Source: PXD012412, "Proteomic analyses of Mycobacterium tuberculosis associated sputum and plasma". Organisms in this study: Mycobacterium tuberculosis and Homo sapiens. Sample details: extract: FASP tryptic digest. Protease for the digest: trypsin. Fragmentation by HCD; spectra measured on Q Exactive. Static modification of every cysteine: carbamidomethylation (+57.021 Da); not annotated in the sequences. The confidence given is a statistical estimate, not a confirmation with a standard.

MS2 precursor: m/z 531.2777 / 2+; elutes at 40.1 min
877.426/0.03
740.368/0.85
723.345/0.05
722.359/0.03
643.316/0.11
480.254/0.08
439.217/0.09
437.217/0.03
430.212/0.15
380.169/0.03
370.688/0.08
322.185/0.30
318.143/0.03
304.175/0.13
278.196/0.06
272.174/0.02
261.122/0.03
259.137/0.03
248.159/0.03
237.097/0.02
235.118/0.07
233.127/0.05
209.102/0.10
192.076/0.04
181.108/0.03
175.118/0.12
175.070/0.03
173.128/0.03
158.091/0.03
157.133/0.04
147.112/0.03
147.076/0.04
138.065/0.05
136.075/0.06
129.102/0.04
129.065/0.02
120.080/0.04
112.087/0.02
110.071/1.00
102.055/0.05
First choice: LAHPYGFTR (prob. 99%)
Modified residues: none
Chemical formula: C50H72N14O12
Theoretical neutral mass: 1060.5454 Da
Precursor mass error: -4.3 ppm
Matched intensity: 87%
Precursor neutral mass: 1060.541 Da
Order taken from the database: L1-A2, G6-T8
Annotated peaks:
110.07	Imm-H
112.09	Imm-R-NH3
120.08	Imm-F
136.08	Imm-Y
157.13	a2
158.09	y1-NH3
175.12	y1
181.11	int AH-CO
209.10	int AH
233.13	int PY-CO
235.12	int HP
259.14	y2-NH3
261.12	int PY
304.18	b3-H2O
318.14	int PYG
322.19	b3
370.69	y6^2
430.21	y7-H2O^2
439.22	y7^2
480.25	y4
643.32	y5
722.36	y6-H2O
723.35	y6-NH3
740.37	y6
877.43	y7